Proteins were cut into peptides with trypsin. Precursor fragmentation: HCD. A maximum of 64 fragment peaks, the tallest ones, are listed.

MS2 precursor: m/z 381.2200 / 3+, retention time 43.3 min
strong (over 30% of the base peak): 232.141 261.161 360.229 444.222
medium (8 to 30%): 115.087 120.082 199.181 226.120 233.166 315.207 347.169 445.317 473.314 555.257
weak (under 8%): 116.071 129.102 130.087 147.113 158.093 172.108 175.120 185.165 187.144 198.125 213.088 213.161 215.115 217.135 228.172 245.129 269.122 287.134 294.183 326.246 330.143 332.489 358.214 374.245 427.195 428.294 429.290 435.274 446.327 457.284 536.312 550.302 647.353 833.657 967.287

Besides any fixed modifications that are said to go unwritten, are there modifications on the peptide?
No modification to report.

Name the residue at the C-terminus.
Arginine (R)

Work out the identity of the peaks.
175.120 (y1 +R), 232.141 (y2 +G), 347.169 (y3 +D), 444.222 (y4 +P), 261.161 (b2 +FL), 360.229 (b3 +V), 473.314 (b4 +L), 158.093 (y1-NH3), 215.115 (y2-NH3), 330.143 (y3-NH3), 427.195 (y4-NH3), 555.257 (y5-NH3), 233.166 (a2), 445.317 (a4), 185.165 (int(LV-CO)), 198.125 (int(PQ-CO)), 213.088 (int(PD)), 213.161 (int(LV)), 226.120 (int(PQ)), 326.246 (int(LVL)), 120.082 (immonium F)

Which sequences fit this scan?
FLVLPQPDGR (prob. 99%)